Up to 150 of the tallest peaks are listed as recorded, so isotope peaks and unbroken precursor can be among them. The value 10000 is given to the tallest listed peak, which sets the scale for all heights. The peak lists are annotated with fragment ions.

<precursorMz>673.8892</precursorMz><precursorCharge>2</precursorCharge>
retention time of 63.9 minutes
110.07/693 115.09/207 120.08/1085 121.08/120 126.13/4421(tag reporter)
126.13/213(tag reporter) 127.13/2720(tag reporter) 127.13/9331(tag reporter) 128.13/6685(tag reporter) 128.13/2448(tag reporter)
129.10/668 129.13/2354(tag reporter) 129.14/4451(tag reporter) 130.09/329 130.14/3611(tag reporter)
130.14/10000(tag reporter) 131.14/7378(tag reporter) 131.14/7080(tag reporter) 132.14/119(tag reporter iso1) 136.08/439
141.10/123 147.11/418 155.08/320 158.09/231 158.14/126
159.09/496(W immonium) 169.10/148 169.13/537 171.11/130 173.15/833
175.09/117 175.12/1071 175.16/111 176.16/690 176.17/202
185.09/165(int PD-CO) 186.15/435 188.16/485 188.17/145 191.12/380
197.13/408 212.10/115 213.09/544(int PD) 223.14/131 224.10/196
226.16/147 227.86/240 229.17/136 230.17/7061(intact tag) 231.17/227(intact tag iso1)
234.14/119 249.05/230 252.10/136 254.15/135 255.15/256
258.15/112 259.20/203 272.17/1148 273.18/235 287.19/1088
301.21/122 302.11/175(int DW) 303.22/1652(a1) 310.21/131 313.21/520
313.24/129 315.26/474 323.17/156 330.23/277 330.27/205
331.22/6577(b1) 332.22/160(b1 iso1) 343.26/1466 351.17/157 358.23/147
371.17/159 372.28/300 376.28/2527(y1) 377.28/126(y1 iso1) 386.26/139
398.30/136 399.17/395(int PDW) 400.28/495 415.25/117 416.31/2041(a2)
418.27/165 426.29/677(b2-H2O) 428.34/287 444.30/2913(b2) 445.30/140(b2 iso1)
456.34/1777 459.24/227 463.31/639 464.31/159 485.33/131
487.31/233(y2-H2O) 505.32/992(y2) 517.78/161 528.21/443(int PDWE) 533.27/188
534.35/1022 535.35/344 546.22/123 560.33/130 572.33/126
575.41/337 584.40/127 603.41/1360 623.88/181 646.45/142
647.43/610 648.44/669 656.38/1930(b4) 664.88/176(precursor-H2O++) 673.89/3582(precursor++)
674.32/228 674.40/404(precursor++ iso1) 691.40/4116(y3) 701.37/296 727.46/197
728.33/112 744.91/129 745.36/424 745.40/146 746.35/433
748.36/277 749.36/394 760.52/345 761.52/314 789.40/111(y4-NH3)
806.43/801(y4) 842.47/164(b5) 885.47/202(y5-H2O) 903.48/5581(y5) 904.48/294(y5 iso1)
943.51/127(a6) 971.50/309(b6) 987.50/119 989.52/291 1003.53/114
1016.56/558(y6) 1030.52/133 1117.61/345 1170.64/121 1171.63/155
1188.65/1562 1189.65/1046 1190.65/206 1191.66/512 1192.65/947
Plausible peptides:
- (tmt)-TIPDWEK(tmt) (0.99)
Chemical formula: C57[13C]8H101N11[15N]2O17 | Theoretical neutral mass: 1345.7647 Da | Bonds covered: 6 of 6 | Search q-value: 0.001 | Measured neutral mass: 1345.764 Da

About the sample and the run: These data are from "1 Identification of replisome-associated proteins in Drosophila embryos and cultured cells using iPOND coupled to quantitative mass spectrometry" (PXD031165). Organism: Drosophila melanogaster. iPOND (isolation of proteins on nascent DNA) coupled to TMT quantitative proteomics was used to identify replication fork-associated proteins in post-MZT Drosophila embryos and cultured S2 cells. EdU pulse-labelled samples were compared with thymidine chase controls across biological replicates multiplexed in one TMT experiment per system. Experimental condition: extract: iPOND streptavidin pull-down of EdU-labelled nascent chromatin; multiplexed conditions: EdU pulse and thymidine chase replicates. The digest was prepared with trypsin. Fragmented using HCD.